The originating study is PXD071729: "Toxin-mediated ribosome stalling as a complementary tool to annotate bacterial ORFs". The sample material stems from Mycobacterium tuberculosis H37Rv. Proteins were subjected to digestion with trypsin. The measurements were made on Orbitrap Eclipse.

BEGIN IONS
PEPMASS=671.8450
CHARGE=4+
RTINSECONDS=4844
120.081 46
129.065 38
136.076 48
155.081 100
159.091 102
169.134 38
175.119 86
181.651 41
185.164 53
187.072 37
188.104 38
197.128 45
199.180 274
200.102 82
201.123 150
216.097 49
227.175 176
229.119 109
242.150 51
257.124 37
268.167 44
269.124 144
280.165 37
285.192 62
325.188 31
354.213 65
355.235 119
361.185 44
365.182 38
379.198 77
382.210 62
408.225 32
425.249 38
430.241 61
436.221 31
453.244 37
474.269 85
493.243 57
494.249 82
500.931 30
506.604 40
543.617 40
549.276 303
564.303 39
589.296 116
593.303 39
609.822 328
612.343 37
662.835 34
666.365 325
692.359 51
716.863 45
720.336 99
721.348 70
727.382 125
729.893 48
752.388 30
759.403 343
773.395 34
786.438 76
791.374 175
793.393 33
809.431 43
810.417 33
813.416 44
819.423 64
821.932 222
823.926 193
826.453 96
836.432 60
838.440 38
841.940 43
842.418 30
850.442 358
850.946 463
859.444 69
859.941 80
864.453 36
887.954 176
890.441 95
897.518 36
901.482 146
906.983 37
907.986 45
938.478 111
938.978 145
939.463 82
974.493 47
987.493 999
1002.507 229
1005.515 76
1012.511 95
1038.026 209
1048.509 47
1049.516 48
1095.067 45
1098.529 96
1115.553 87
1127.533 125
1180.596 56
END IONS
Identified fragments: 129.065 is internal AG; 155.081 is internal PG; 159.091 is imm(W); 175.119 is y1; 200.102 is internal AGA; 201.123 is a2; 229.119 is b2; 242.150 is internal LQ; 269.124 is internal PGN; 365.182 is b4-H2O; 382.210 is internal PGNL; 453.244 is internal PGNLA; 506.604 is y12 3+; 609.822 is y10 2+; 666.365 is y11 2+; 692.359 is y19 3+; 721.348 is b8-NH3; 759.403 is y12 2+; 793.393 is y6-H2O; 819.423 is y23 3+; 823.926 is y13 2+; 850.442 is y14-H2O 2+; 850.946 is y14-H2O 2+ 13C; 859.444 is y14 2+; 859.941 is y14 2+ 13C; 887.954 is y15 2+; 938.478 is y16 2+; 938.978 is y16 2+ 13C; 987.493 is y8-H2O; 1002.507 is y18 2+; 1005.515 is y8; 1038.026 is y19 2+
What it could be:
- VEPGNLAGATGAEWIGRPPHEELQR: 99%
Molecular formula: C117H182N36O37
Monoisotopic mass: 2683.3467 Da
Mass error: +1.6 ppm
Source protein: Probable inactive lipase Rv1592c (Rv1592c, P9WK89)
Location: 2-26
Precursor neutral mass: 2683.351 Da
Order not fixed by the main ion series: V1-E2, P3-L6, G8-A9, G16-R17, P18-Q24
Likely interfering peptide: LIQPVAMDEGLR, 2+, precursor 671.36. Ions: 227.175 is b2; 355.235 is b3; 474.269 is y4; 589.296 is y5; 720.336 is y6; 791.374 is y7; 890.441 is y8; 1115.553 is y10